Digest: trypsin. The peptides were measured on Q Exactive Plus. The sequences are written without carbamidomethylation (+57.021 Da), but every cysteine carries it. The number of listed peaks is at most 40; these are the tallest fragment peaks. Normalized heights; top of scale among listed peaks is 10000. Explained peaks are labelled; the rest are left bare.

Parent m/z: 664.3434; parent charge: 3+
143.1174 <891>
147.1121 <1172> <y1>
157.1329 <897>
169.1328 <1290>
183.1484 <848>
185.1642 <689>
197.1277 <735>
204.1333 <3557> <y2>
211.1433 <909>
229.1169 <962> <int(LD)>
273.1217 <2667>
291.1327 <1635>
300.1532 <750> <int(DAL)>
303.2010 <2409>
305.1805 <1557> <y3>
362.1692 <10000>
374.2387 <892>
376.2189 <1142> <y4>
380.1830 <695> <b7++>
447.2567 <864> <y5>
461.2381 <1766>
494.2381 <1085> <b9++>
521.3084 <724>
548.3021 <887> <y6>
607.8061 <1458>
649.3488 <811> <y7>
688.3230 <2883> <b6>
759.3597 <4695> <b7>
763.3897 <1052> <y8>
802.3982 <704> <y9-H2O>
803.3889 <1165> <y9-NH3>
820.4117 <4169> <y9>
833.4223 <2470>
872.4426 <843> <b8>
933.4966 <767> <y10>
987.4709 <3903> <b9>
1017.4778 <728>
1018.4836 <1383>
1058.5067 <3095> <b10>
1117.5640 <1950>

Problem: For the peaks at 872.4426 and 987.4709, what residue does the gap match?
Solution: Observed difference: 115.0283. Matching residue: aspartate (D). Residue mass: 115.0269.

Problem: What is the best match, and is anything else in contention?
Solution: VRDTTDALDALGNTTAATGK (90%)